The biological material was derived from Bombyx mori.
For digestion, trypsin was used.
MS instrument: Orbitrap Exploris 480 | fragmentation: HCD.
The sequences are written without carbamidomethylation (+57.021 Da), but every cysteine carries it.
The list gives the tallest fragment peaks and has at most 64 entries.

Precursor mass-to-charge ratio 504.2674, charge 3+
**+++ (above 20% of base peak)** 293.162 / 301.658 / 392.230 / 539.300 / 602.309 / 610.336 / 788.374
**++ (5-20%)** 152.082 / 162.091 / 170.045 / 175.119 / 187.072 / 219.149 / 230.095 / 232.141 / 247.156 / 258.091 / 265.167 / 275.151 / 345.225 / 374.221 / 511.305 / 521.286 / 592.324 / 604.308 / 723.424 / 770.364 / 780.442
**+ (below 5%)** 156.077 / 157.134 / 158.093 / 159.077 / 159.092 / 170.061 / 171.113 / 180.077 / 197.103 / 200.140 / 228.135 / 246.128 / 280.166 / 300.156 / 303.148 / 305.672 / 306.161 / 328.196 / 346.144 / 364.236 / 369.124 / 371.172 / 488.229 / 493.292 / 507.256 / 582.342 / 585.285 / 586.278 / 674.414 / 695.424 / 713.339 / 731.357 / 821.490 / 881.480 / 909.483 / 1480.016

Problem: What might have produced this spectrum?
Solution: (ac)-HLVFAIGEPCIGR
Reliability: 0.90

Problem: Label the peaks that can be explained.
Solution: [(152.082, "a1"), (158.093, "y1-NH3"), (159.077, "int(GE-CO)"), (171.113, "int(IG)"), (175.119, "y1"), (180.077, "b1"), (187.072, "int(GE)"), (230.095, "int(PC-CO)"), (232.141, "y2"), (258.091, "int(PC)"), (265.167, "a2"), (275.151, "b2-H2O"), (293.162, "b2"), (300.156, "int(IGE)"), (301.658, "y5++"), (305.672, "b5++"), (328.196, "y3-NH3"), (345.225, "y3"), (364.236, "a3"), (374.221, "b3-H2O"), (392.230, "b3"), (488.229, "y4-NH3"), (511.305, "a4"), (521.286, "b4-H2O"), (539.300, "b4"), (582.342, "a5"), (585.285, "y5-NH3"), (592.324, "b5-H2O"), (602.309, "y5"), (610.336, "b5"), (695.424, "a6"), (713.339, "y6-H2O"), (723.424, "b6"), (731.357, "y6"), (770.364, "y7-H2O"), (780.442, "b7"), (788.374, "y7"), (909.483, "b8")]

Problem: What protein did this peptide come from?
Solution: Apolipophorins (A0A8R2AHC4), residues 3152 to 3164; it is shared, with other genes numbering 2.